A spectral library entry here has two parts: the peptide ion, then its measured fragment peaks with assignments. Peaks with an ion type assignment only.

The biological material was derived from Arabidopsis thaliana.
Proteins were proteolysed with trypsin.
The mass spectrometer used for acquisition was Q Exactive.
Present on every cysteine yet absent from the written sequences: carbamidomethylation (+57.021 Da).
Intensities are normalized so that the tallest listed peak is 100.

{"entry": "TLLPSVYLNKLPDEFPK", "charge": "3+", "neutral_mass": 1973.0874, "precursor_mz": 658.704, "mz": [520.279,549.635,560.310,674.356,682.366,732.350,775.421,823.944,845.443,880.486,973.531,1087.583,1200.657,1363.721], "intensity": [9,10,7,6,16,56,14,100,24,41,8,34,27,41], "annotation": ["y_4","y_14^3","internal-PSVYL","internal-PSVYLN","y_11^2","y_6","y_13^2","y_14^2","y_7","y_15^2","y_8","y_9","y_10","y_11"]}
Conf.: 99%

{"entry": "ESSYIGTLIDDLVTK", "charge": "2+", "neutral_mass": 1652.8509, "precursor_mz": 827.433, "mz": [449.163,467.176,575.341,690.375,719.386,803.449,916.536,1017.580,1056.603,1074.607,1187.687], "intensity": [10,5,6,6,6,14,14,8,13,100,34], "annotation": ["b_4-18","b_4","y_5","y_6","y_13^2","y_7","y_8","y_9","y_10-18","y_10","y_11"]}
Conf.: 99%